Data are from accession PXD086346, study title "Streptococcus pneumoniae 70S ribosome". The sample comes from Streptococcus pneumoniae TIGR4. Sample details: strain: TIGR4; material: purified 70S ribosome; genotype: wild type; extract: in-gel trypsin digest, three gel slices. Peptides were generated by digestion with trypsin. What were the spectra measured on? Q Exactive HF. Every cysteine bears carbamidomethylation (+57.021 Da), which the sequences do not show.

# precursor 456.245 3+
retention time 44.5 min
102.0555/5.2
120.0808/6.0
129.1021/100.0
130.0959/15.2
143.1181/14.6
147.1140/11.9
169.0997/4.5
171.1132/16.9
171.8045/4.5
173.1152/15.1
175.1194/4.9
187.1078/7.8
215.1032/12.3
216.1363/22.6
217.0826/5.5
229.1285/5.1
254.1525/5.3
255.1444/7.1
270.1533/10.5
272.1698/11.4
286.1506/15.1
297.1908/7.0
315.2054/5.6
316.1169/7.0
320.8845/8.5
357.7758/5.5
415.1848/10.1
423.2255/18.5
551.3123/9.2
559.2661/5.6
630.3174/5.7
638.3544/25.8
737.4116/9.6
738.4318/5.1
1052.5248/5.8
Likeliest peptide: SKVDEAVSKFEK (confidence 0.99)
Chemical formula: C60H99N15O21
Calculated monoisotopic mass: 1365.7140 Da
Species: Streptococcus pneumoniae
Peaks accounted for: 102.0555 (Imm-E), 120.0808 (Imm-F), 129.1021 (y1-H2O), 147.1140 (y1), 216.1363 (b2), 297.1908 (b3-H2O), 315.2054 (b3), 316.1169 (internal DEA), 415.1848 (internal VDEA), 423.2255 (y3), 551.3123 (y4), 559.2661 (b5), 630.3174 (b6), 638.3544 (y5), 737.4116 (y6), 1052.5248 (y9)